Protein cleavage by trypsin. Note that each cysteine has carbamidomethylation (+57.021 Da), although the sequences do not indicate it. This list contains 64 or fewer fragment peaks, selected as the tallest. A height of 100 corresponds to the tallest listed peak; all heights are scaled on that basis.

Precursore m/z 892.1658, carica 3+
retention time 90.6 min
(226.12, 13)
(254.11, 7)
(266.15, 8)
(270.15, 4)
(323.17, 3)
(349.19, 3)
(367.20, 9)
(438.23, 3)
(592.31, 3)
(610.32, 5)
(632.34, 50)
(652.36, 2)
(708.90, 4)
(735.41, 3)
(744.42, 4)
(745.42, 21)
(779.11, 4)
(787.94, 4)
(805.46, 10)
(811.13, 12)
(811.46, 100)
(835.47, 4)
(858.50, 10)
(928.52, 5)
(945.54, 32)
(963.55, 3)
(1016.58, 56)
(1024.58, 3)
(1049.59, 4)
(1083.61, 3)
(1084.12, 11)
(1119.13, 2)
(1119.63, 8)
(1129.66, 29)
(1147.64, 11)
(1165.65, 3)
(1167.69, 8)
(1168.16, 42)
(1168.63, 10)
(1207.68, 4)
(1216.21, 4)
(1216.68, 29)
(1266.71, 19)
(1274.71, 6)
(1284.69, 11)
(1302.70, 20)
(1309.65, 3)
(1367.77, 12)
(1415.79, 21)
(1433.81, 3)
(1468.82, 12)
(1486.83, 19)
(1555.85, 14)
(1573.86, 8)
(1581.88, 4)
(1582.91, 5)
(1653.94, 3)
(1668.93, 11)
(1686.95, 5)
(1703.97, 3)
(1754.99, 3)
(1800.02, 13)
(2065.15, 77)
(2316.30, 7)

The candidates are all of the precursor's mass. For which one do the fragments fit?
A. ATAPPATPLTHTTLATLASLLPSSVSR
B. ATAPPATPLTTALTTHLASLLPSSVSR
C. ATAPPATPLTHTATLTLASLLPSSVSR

B fits best. b and y ions that find a matching peak: 11 for A, 15 for B and 11 for C.

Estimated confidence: 99%
Fragment ions:
  226.12 b3-H2O+
  266.15 internal APP
  270.15 internal TAP
  323.17 b4-H2O+
  367.20 internal TAPP
  438.23 b5+
  592.31 b7-H2O+
  610.32 b7+
  632.34 y6+
  745.42 y7+
  811.13 y24+++
  858.50 y8+
  928.52 y9-NH3+
  945.54 y9+
  1016.58 y10+
  1024.58 y20-NH3++
  1083.61 y21++
  1119.13 y22++
  1129.66 y11+
  1207.68 y24-NH3++
  1266.71 y12+
  1367.77 y13+
  1468.82 y14+
  1581.88 y15+
  2065.15 y20+
  2316.30 y23-H2O+